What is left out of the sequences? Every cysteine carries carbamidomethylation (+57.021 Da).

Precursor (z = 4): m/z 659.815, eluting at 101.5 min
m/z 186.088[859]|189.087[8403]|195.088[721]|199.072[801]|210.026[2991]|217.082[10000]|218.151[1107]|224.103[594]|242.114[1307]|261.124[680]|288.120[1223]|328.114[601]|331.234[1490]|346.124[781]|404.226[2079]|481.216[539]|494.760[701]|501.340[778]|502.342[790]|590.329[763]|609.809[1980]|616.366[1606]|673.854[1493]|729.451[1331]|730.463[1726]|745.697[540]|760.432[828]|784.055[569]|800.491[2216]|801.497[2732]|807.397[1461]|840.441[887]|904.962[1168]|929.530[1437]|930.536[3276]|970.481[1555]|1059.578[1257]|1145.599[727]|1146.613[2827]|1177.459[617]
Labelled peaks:
404.23 y4
494.76 y9²⁺
609.81 y11²⁺ +TE
673.85 y12²⁺ +K
840.44 y15²⁺ +GYI
904.96 y16²⁺ +E
970.48 y17²⁺ +M
745.70 y20³⁺ +TGH
807.40 y22³⁺ +AN
217.08 b2 +SE
288.12 b3 +A
1177.46 b11
199.07 b2-H2O
189.09 a2
186.09 internal-AN
195.09 internal-GH
What it could be: {"SEANTGHMEGYIKTEAERLDATGR": "90%"}
Formula: C108H174N34O41S
Theoretical neutral mass: 2635.2296 Da
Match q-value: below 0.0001
Protein: Uncharacterized protein (LtaPh_3427800, A0A640KTJ7)
Location: 43-66
Protein's organism: Leishmania tarentolae
Observed mass: 2635.231 Da
Residues whose order the peaks leave open: S1-E2, T5-H7, G10-Y11, T14-E15, A16-D20, A21-R24
Probably mixed in: ATSEEALDAVLAK/2 at m/z 659.35, with y2 218.15, y3 331.23, y5 501.34, y6 616.37, y7 729.45, y8 800.49, y9 929.53

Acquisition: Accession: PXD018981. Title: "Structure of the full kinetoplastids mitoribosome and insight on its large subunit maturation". The study covers Leishmania tarentolae and Trypanosoma cruzi cruzi. For digestion, trypsin was used. Instrument: Q Exactive.